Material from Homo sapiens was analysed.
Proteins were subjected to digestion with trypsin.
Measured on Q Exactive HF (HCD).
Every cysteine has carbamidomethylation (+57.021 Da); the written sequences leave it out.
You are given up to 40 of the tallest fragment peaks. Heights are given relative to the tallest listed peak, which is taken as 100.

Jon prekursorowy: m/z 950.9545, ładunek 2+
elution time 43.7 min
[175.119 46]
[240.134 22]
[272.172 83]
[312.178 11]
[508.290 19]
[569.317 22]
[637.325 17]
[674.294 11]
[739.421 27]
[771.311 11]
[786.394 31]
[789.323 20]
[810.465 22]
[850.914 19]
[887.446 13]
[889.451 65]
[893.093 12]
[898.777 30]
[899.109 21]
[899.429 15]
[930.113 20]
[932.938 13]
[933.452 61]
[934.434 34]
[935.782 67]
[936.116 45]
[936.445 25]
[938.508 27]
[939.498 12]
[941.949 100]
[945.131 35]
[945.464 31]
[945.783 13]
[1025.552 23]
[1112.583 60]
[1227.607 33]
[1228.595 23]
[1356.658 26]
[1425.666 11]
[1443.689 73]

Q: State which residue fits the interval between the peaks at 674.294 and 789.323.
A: A difference of 115.029 is observed; it matches aspartate (D), residue mass 115.027.

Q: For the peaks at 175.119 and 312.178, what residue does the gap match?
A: A gap of 137.059 fits histidine (H), residue mass 137.059.

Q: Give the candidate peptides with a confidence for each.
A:
1) EAEKSEDSSGAAGLSGLHR (confidence 99%)

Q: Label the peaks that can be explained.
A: 175.12 (y1), 312.18 (y2), 569.32 (y5), 674.29 (b6), 739.42 (y7), 771.31 (b7-H2O), 786.39 (y16²⁺), 789.32 (b7), 810.47 (y8), 850.91 (y17²⁺), 938.51 (y10), 941.95 (prec-H2O²⁺), 1025.55 (y11), 1112.58 (y12), 1227.61 (y13), 1356.66 (y14), 1425.67 (y15-H2O), 1443.69 (y15)

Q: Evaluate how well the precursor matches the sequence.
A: Error in ppm: +1.2 (calculated m/z 950.9534).

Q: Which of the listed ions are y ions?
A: y1, y2, y5, y7, y8, y10, y11, y12, y13, y14, y15, y16 and y17.

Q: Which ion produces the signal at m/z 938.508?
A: The m/z 938.508 peak is y10, meaning the last 10 residues (GAAGLSGLHR), charge 1+.

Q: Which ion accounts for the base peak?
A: The peak at m/z 941.949 is assigned to prec-H2O²⁺, which represents the whole peptide after loss of water.